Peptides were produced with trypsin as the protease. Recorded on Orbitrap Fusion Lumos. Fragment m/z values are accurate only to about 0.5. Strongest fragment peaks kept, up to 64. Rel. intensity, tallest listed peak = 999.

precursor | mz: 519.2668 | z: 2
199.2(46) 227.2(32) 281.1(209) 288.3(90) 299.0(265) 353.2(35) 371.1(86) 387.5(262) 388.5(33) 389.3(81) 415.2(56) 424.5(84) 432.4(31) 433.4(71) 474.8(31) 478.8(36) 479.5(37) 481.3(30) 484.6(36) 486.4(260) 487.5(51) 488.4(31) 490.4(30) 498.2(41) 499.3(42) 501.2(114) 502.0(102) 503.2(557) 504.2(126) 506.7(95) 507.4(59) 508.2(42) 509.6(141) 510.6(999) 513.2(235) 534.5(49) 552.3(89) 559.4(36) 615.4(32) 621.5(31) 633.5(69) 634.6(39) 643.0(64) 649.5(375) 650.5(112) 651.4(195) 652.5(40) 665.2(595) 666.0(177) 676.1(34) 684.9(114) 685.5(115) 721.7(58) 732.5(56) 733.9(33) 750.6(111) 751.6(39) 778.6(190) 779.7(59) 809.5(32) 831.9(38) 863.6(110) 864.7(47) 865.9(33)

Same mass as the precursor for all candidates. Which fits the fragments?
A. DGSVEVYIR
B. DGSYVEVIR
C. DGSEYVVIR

Final answer: C, DGSEYVVIR. The b and y ion matches total 8 for A, 10 for B and 12 for C.

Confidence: 99%
Assignments:
288.3: y2
387.5: y3
486.4: y4
649.5: y5
778.6: y6
389.3: b4
552.3: b5
651.4: b6
750.6: b7
863.6: b8
633.5: b6-H2O
732.5: b7-H2O
510.6: precursor-H2O++
388.5: y3 iso1
487.5: y4 iso1
650.5: y5 iso1
652.5: b6 iso1
751.6: b7 iso1
779.7: y6 iso1
864.7: b8 iso1